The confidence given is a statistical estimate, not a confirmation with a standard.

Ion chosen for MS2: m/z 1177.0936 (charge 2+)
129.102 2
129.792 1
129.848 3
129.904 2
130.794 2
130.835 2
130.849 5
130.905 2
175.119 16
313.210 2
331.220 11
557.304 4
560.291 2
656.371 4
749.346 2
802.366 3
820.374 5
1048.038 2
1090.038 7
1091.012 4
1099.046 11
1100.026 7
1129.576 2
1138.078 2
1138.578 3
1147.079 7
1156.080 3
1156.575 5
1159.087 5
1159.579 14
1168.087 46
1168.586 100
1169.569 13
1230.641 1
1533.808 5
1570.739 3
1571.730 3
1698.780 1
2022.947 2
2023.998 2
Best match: NRIGVLSLPSFYADMEGGDRR
Chance of being right: 60%
Runners-up: n/a
Precursor neutral mass: 2352.173 Da
Fragment ions:
- y1, 175.119
- y2-H2O, 313.210
- y2, 331.220
- y5, 560.291
- y7-H2O, 802.366
- y7, 820.374
- b20^2+, 1090.038
- precursor-H2O^2+, 1168.087
- precursor-NH3^2+, 1168.586
- b14, 1533.808
- b19, 2022.947

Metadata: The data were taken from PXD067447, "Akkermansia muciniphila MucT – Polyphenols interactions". Sample species: Akkermansia muciniphila ATCC BAA-835. Recorded for this sample: strain: MucT (ATCC BAA-835); material: cells; medium: basal medium; treatment: vehicle control; time: 12 h. The protease used was trypsin. Acquisition: HCD on Orbitrap Exploris 480.